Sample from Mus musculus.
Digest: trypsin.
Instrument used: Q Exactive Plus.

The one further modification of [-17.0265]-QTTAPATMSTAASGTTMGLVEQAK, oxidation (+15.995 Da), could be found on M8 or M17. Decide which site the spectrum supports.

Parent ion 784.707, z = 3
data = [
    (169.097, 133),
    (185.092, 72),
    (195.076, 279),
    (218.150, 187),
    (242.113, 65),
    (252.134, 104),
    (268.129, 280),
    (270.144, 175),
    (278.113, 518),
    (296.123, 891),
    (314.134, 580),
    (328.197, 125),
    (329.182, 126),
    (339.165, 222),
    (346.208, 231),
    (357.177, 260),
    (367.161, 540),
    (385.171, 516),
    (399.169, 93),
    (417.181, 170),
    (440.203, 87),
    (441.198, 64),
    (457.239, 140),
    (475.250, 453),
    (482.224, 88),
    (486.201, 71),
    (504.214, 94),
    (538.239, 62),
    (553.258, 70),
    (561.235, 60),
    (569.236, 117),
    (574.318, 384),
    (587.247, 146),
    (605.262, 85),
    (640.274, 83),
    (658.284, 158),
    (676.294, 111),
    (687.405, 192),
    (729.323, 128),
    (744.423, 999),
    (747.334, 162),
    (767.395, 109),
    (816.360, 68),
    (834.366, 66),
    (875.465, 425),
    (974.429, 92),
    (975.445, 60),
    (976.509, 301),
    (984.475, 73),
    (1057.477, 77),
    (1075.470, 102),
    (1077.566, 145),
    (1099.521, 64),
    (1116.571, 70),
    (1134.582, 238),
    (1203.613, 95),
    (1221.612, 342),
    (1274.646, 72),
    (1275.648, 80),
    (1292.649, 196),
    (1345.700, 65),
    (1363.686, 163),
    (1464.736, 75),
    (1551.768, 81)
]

Take y8 at 875.465, y9 at 976.509 and y12 at 1221.612: this evidence fits M8 and not M17. The site is M8, that is, [-17.0265]-QTTAPATM[+15.9949]STAASGTTMGLVEQAK.

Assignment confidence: very strong, 99%
Labelled peaks: y7 = 744.42; b3-H2O = 296.12; b3 = 314.13; b4-H2O = 367.16; b4 = 385.17; y4 = 475.25; y8 = 875.47; y5 = 574.32; y12 = 1221.61; y9 = 976.51; b2-H2O = 195.08; a4 = 357.18; y11 = 1134.58; y3 = 346.21; y13 = 1292.65; y6 = 687.41; y2 = 218.15; internal TAP = 270.14; internal PATM[+15.9949] = 417.18; y14 = 1363.69; y10 = 1077.57; y4-H2O = 457.24; internal AP = 169.10; y3-NH3 = 329.18; y3-H2O = 328.20; internal TAP-H2O = 252.13; internal PATM[+15.9949]S = 504.21; b5 = 482.22; internal PATM[+15.9949]ST = 605.26; y16 = 1551.77; y13-H2O isotope = 1275.65; y15 = 1464.74; y20^2 = 984.48; a2 = 185.09; y13-H2O = 1274.65; b6 = 553.26; y11-H2O = 1116.57